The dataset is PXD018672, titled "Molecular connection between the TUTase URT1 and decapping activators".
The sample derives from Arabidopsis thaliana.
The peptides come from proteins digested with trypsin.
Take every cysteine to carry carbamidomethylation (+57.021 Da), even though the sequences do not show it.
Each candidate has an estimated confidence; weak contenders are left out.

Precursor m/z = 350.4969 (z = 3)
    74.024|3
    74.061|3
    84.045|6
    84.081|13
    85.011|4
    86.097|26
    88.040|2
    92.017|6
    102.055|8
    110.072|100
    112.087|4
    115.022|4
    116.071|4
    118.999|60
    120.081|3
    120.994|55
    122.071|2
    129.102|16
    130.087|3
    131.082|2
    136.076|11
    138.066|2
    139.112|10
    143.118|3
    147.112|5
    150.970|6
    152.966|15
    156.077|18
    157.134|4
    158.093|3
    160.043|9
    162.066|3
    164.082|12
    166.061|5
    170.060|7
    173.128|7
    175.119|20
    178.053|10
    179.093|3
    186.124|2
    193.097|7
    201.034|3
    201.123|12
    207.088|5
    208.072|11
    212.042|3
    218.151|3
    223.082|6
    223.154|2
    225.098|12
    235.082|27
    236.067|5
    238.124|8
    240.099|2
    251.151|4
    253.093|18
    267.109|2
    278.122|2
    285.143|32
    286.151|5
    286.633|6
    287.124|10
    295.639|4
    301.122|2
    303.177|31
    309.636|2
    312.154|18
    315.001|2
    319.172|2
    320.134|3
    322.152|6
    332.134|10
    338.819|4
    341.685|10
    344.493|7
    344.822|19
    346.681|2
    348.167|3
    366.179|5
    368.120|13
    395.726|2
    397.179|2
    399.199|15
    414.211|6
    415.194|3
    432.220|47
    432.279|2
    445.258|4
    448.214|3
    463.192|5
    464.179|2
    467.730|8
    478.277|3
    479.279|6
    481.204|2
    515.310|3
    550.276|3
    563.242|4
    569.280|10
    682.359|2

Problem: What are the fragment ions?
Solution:
y1 +R	175.119
y2 +Q	303.177
y3 +E	432.220
y4 +H	569.280
y4++	285.143
y5 +L	682.359
y5++	341.685
y6++ +D	399.199
y7++ +H	467.730
y7+++	312.154
b2 +N[Deamidated]H	253.093
b3 +D	368.120
b4 +L	481.204
b5++ +H	309.636
y1-NH3	158.093
y2-NH3	286.151
y3-H2O	414.211
y3-NH3	415.194
b2-H2O	235.082
b2-NH3	236.067
b4-H2O	463.192
b4-NH3	464.179
b5-NH3++	301.122
a1	88.040
a2	225.098
prec-H2O+++	344.493
prec-NH3+++	344.822
internal-LH-CO	223.154
internal-LH	251.151
internal-HE	267.109
internal-HDL	366.179
immonium E-H2O	84.045
immonium L/I	86.097
immonium E	102.055
immonium H	110.072
immonium R-NH3	112.087

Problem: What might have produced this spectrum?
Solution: N[Deamidated]HDLHEQR (0.99)